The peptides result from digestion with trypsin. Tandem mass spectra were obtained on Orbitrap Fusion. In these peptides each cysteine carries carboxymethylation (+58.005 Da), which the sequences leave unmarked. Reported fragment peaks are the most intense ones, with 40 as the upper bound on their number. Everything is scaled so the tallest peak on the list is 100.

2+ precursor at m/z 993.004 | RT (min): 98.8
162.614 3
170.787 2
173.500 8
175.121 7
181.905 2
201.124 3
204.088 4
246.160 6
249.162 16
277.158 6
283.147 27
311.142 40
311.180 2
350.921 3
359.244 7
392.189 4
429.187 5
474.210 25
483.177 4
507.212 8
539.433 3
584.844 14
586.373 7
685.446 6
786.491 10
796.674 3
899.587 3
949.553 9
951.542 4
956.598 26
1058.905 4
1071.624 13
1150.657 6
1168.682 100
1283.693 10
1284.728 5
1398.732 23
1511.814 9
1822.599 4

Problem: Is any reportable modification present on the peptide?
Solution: The answer is yes: deamidation on N8.

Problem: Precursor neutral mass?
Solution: 1983.993 Da, obtained as 2 × (m/z − 1.00728).

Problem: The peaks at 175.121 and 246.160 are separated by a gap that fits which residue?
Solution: The separation is 71.039, consistent with alanine (A) at residue mass 71.037.

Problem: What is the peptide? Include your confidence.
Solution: FYYIDDPN[Deamidated]GLTVNIIAR, probability 99%

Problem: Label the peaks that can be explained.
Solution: y1 at 175.121, int. TV at 201.124, y2 at 246.160, int. YI-CO at 249.162, int. YI at 277.158, a2 at 283.147, b2 at 311.142, y3 at 359.244, int. YID at 392.189, b3 at 474.210, int. YIDD at 507.212, y11++ at 584.844, y5 at 586.373, y6 at 685.446, y7 at 786.491, y8 at 899.587, y9 at 956.598, y10 at 1071.624, y11-H2O at 1150.657, y11 at 1168.682, y13 at 1398.732, y14 at 1511.814

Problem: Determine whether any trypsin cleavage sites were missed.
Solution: No.

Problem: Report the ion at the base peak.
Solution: m/z 1168.682, ion y11, the last 11 residues (PNGLTVNIIAR), charge 1+.

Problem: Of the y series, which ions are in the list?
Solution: y1, y2, y3, y5, y6, y7, y8, y9, y10, y11, y13 and y14.